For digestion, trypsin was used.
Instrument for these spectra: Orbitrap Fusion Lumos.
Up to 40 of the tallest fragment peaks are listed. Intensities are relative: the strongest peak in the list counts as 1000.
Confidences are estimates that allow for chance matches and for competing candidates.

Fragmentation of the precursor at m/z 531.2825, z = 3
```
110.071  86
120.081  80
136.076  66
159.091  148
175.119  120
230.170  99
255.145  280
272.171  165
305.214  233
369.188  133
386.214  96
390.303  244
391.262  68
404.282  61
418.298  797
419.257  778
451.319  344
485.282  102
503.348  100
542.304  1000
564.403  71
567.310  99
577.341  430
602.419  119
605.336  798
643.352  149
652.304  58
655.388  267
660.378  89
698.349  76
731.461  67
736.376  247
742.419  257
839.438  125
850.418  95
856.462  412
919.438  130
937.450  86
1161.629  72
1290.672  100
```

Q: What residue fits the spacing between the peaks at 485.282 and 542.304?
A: It works out to 57.022, which fits glycine (G) (residue mass 57.021).

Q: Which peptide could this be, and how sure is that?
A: {"(tmtpro)-NWMNSLGVNPR": "high, 99%"}

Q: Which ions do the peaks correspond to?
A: immonium W at 159.091 | y1 at 175.119 | y2-NH3 at 255.145 | y2 at 272.171 | cleaved tag at 305.214 | y3-NH3 at 369.188 | y3 at 386.214 | a1 at 391.262 | b1 at 419.257 | y4 at 485.282 | y5 at 542.304 | a2 at 577.341 | b2 at 605.336 | y6 at 655.388 | b3 at 736.376 | y7 at 742.419 | y8-NH3 at 839.438 | b4 at 850.418 | y8 at 856.462 | b5-H2O at 919.438 | b5 at 937.450

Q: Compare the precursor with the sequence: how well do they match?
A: Calculation gives m/z 531.2827, hence an error of -0.3 ppm.

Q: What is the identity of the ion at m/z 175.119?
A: For m/z 175.119, the assignment is y1: the last residue (R), charge 1+.

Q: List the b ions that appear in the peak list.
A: b1, b2, b3, b4 and b5.

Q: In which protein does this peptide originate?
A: Plastin-2 (Lcp1, Q61233), residues 402 to 412.